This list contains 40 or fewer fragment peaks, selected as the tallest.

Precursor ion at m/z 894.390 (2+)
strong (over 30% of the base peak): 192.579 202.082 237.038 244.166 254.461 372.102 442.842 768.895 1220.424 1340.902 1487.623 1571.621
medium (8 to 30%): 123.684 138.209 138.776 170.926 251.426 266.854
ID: SNVSGFGSDQFDTSDPK (prob. 0.60); anything else (prob. 0.40)
Neutral mass: 1786.765 Da
Fragment assignments: 244.166 = y2, 202.082 = b2, 1487.623 = y14

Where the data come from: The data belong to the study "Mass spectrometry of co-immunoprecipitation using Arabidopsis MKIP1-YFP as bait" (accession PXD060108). This sample is of Arabidopsis thaliana origin. Conditions of this sample: strain: Col-0; extract: anti-YFP co-immunoprecipitate. The peptides come from proteins digested with trypsin. Instrument: Q Exactive. Charge deconvolution was applied to those fragments whose charge was readable.